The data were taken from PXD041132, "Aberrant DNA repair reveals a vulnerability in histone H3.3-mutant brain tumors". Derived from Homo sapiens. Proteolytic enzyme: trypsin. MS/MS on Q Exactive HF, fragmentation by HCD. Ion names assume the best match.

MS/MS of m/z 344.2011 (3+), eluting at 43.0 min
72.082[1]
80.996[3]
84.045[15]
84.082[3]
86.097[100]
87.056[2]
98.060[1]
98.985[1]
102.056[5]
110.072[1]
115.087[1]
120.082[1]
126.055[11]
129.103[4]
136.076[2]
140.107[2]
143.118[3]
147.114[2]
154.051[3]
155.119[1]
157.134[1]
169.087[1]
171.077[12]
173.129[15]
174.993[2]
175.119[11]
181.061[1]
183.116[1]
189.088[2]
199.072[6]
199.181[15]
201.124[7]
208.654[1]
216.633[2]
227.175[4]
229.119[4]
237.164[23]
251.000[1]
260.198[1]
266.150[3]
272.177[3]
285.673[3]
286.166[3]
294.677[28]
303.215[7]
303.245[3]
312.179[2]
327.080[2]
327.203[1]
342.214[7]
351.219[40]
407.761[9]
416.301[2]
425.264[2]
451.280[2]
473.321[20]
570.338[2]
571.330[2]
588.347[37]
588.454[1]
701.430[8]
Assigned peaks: y1+ +R (175.12), y2+ +K (303.22), y3+ +I (416.30), y3++ (208.65), y4+ +G (473.32), y4++ (237.16), y5+ +D (588.35), y5++ (294.68), y6+ +I (701.43), y6++ (351.22), y7++ +L (407.76), y7+++ (272.18), y8++ +S (451.28), y5-H2O+ (570.34), y5-H2O++ (285.67), y5-NH3++ (286.17), y6-H2O++ (342.21), b2-H2O+ (199.07), a1+ (102.06), a2+ (189.09), int SL-CO (173.13), int LI-CO (199.18), int SL (201.12), int LI (227.18), int ID (229.12), Imm-E-H2O (84.05), Imm-K-NH3 (84.08), Imm-L/I (86.10)
First choice: ESLIDGIKR
Confidence in the match: 95%
Alternatives: ESILDGLKR, probability 5%
These differ only by I and L, which have the same mass.
Modifications: none | Formula: C44H79N13O15 | Precursor mass error: -0.4 ppm | Measured neutral mass: 1029.581 Da